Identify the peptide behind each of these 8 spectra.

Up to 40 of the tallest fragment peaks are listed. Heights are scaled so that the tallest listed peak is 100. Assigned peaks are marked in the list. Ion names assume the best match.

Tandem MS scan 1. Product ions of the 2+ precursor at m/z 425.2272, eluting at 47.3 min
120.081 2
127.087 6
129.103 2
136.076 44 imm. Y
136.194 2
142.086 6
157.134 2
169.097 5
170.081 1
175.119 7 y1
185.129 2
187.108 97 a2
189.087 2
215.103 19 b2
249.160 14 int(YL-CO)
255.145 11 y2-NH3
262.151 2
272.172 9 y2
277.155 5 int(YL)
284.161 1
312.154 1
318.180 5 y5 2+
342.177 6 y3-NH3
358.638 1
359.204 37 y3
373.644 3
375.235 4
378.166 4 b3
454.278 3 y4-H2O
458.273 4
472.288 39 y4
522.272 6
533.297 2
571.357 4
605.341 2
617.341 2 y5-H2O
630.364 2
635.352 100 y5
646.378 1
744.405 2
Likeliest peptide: DVYLSPR (0.99)

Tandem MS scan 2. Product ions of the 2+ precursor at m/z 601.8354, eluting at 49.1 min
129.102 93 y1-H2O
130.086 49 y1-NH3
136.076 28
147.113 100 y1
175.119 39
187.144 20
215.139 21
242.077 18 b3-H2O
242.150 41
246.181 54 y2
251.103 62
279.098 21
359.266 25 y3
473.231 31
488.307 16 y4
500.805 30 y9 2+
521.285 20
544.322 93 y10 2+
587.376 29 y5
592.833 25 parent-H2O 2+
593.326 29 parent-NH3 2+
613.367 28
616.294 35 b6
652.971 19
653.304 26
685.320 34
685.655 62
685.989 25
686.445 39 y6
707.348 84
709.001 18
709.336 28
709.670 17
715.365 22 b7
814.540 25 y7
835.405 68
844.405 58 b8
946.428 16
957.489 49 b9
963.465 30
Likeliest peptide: DSGEKVVEIVK (0.99)

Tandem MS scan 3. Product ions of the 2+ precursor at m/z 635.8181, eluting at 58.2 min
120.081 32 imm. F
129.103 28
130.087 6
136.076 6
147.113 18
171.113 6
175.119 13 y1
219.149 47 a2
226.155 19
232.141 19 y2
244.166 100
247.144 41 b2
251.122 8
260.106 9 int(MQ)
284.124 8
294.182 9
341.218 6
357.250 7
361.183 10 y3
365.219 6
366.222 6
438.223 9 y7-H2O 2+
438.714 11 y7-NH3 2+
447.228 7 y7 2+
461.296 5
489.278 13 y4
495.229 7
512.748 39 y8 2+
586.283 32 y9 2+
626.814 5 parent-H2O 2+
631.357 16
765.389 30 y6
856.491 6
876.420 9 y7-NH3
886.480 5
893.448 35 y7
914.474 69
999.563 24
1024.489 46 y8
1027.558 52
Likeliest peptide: VFMQEFKEGR (0.99)

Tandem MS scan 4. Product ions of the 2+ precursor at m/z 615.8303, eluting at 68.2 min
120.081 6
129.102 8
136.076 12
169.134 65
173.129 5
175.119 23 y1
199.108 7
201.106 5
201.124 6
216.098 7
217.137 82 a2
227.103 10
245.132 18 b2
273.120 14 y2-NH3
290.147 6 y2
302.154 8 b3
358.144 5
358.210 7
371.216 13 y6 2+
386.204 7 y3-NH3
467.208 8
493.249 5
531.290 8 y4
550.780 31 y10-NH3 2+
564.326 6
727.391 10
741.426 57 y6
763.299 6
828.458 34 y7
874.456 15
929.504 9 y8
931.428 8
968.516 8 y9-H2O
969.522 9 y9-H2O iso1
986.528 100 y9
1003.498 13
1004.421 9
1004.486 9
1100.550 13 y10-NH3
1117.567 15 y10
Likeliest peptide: IMGTSPLQIDR (0.99)

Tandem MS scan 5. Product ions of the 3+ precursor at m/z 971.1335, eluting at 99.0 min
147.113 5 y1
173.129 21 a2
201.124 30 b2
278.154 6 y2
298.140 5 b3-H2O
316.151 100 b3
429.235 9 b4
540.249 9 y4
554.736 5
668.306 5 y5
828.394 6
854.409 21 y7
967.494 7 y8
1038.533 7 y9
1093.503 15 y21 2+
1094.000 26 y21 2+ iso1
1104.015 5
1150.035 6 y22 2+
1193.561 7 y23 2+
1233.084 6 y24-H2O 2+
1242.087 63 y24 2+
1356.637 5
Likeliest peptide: SLDLPSIGGSSVGKEDSEDALSVQFDMK (0.90)

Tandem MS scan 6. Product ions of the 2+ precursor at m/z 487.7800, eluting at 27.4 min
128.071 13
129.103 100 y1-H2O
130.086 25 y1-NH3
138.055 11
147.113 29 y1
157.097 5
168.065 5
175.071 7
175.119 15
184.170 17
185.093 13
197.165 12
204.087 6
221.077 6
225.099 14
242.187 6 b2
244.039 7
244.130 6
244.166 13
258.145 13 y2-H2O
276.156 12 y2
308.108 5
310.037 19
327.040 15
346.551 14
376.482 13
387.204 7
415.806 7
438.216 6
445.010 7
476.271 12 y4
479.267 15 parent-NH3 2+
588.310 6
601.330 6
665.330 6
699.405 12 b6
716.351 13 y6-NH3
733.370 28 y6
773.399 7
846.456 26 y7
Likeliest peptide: KIQESIEK (0.99)

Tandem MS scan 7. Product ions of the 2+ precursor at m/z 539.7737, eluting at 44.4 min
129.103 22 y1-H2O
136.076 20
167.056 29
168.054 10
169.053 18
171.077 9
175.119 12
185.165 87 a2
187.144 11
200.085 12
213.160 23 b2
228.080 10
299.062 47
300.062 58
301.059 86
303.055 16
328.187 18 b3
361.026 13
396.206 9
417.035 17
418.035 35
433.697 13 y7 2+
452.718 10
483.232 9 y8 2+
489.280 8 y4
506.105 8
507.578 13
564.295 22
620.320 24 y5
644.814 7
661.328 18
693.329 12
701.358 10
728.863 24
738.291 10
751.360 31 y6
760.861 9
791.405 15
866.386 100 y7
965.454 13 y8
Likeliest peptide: LVDMMERGK (0.99)

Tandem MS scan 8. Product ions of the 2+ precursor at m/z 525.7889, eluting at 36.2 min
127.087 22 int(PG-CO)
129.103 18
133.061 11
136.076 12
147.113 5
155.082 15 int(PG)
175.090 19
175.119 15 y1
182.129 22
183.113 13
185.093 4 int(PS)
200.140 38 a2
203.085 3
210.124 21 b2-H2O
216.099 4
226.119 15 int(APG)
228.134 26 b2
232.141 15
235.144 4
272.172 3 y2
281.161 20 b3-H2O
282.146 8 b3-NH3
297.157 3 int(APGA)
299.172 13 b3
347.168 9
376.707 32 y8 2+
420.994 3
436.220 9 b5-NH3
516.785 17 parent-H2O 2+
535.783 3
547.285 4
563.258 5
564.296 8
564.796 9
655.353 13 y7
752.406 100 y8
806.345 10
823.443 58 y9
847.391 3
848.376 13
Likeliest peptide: QVAPGAPSAPR (0.99)

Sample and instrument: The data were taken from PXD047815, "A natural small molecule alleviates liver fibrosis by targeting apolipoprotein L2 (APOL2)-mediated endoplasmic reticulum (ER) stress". The sample was sourced from Homo sapiens. Nondenaturing lysis with protease/phosphatase inhibitors; anti-APOL2 immunoprecipitation with Protein A/G magnetic beads (IgG control); elution, 10% SDS-PAGE, in-gel digestion; LC-MS/MS on Q Exactive. Sample conditions: strain: LX-2; material: cell lysate; treatment: TGF-β1. Digestion: trypsin. Run on Q Exactive, fragmented with HCD.